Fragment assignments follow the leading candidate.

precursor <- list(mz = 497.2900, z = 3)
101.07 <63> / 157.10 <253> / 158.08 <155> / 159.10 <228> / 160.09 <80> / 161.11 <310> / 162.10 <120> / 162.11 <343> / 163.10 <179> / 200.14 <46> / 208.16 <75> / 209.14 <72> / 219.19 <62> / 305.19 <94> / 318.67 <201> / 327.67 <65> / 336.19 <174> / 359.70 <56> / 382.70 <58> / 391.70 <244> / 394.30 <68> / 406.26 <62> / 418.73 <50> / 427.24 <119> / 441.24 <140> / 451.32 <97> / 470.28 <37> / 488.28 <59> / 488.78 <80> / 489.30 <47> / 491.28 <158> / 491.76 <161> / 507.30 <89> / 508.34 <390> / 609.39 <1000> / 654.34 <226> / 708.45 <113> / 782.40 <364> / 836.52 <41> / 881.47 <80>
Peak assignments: 451.32 (y1), 508.34 (y2), 609.39 (y3), 305.19 (y3++), 708.45 (y4), 406.26 (b1), 507.30 (b2), 654.34 (b3), 782.40 (b4), 881.47 (b5), 489.30 (b2-H2O), 491.28 (prec-H2O+++), 101.07 (imm. Q)
Peptide call: (+304.21)-TTM(+15.99)QVTGK(+304.21) 99%
Mods: an iTRAQ 8-plex tag on the N-terminus, oxidation on M3 and an iTRAQ 8-plex tag on K8
Calculated mass: 1488.8431 Da
Mass error: +3.4 ppm
Backbone bonds with an ion: 7 of 7
Protein match: Uncharacterized protein (PTTT1_LOCUS8415, A0A8J9SQ22)
Protein positions: 93-100
Neutral mass: 1488.848 Da
Order not fixed by the main ion series: none

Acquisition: The biological material was derived from Phaeodactylum tricornutum. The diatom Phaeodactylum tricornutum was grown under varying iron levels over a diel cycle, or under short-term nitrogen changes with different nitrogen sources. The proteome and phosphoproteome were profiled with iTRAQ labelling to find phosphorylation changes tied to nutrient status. Sample details: material: cells. Enzymatic digestion was performed using trypsin. Measured on LTQ Orbitrap Velos.